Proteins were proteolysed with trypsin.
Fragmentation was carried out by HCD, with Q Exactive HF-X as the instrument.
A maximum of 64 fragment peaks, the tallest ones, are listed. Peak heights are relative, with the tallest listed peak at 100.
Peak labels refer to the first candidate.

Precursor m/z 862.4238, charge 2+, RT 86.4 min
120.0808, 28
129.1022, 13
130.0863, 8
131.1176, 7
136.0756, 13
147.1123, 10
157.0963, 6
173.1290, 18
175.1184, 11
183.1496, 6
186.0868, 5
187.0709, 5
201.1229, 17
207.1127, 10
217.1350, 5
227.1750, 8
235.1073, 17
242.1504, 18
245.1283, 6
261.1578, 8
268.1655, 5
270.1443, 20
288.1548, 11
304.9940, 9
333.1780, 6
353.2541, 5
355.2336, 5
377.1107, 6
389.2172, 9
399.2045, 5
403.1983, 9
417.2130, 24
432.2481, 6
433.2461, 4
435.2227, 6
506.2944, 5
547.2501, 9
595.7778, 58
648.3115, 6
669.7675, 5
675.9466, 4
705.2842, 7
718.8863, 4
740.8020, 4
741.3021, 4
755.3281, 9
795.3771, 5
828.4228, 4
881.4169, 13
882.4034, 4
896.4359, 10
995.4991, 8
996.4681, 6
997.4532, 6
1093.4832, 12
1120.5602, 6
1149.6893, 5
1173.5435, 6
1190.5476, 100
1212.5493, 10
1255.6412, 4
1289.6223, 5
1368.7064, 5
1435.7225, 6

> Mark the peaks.
175.1184 is y1; 881.4169 is y7; 547.2501 is y9++; 1190.5476 is y10; 595.7778 is y10++; 1289.6223 is y11; 201.1229 is b2; 288.1548 is b3; 435.2227 is b4; 270.1443 is b3-H2O; 417.2130 is b4-H2O; 173.1290 is a2; 187.0709 is int. GE; 207.1127 is int. SF-CO; 235.1073 is int. SF; 120.0808 is F immonium

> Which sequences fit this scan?
SISFVPPDGEFELMR
Confidence in the match: 0.99

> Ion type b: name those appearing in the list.
b2, b3 and b4.

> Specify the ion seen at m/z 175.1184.
The ion at m/z 175.1184 is y1, corresponding to the last residue (R), charge 1+.

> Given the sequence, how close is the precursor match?
theoretical_mz=862.4216; error=+2.5 ppm.